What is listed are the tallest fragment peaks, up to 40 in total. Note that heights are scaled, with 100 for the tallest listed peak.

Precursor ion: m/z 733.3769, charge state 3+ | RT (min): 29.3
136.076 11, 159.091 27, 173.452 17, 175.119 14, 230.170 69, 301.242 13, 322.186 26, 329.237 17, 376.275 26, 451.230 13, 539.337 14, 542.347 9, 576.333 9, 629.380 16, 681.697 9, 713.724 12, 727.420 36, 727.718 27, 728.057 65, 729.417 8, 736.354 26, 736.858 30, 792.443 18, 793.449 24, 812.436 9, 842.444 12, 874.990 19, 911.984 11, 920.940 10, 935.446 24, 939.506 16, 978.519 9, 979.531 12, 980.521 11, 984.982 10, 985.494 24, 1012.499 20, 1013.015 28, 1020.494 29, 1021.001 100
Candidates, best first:
#1 [TMT6plex]-VVNSYWLNEDSTYK[TMT6plex] with a sodium ion in place of a proton (+21.982 Da); the site is not settled, probability 90%
Interpreted peaks: 136.076 imm Y | 159.091 imm W | 230.170 whole tag | 301.242 a1 | 329.237 b1 | 376.275 y1 | 539.337 y2 | 542.347 b3 | 629.380 b4 | 727.420 y4 | 792.443 b5 | 842.444 y5 | 935.446 y13^2+ | 978.519 b6

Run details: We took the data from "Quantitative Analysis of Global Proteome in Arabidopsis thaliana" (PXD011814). Sample species: Arabidopsis thaliana. Quantitative proteomics of Arabidopsis thaliana seedlings comparing the gr1 mutant with wild type. Samples were TMT 6-plex labelled, pooled and fractionated by high pH reverse-phase HPLC, so each run is one fraction of the mixed sample. Sample conditions: material: seedling. Cleaved with trypsin. Instrument used: Q Exactive. Fragmentation used: HCD.